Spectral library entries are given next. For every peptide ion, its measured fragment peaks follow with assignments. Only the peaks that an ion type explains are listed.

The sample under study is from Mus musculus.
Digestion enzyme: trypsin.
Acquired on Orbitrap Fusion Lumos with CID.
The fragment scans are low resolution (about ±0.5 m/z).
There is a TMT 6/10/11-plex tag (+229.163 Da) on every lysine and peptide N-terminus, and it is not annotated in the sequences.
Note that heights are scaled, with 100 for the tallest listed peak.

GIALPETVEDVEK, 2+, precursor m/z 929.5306
mz=287.11 | i=6 | annotation=b1
mz=372.23 | i=6 | annotation=a2
mz=400.39 | i=21 | annotation=b2
mz=443.45 | i=18 | annotation=a3
mz=471.33 | i=35 | annotation=b3
mz=584.36 | i=61 | annotation=b4
mz=604.41 | i=19 | annotation=y3
mz=605.38 | i=6 | annotation=y3 isotope
mz=810.72 | i=8 | annotation=b6
mz=911.48 | i=32 | annotation=b7
mz=920.36 | i=20 | annotation=precursor-H2O 2+
mz=1048.47 | i=10 | annotation=y7
mz=1254.66 | i=19 | annotation=b10
mz=1256.64 | i=8 | annotation=y9-H2O
mz=1274.77 | i=100 | annotation=y9
mz=1275.69 | i=7 | annotation=y9 isotope
mz=1482.83 | i=12 | annotation=b12
Match confidence: confident, 99%